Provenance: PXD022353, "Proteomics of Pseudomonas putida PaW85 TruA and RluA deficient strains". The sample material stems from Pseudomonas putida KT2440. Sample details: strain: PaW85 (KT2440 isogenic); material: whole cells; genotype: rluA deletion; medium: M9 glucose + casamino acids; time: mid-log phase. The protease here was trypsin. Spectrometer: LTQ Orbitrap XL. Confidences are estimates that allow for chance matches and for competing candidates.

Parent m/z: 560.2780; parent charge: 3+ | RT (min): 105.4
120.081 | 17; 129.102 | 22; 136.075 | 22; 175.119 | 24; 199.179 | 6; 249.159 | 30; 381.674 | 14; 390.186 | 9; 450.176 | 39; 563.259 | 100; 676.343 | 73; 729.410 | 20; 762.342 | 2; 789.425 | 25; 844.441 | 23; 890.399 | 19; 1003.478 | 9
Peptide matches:
1. FKEAGNDQLILC[Carbamidomethyl]DR (0.90)
Error: -1.4 ppm
Explained intensity: 71%
Backbone bonds with an ion: 6 of 13
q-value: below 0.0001
Source protein: 2-dehydro-3-deoxyphosphooctonate aldolase 2 (kdsA2, Q88LX0)
Position in protein: 152-165
Precursor neutral mass: 1677.812 Da
Stretches of unproven order: F1-D7, C12-D13
What each peak is:
120.081	F immonium
175.119	y1
381.674	b7^2
450.176	y3
563.259	y4
676.343	y5
762.342	b7
789.425	y6
890.399	b8
1003.478	b9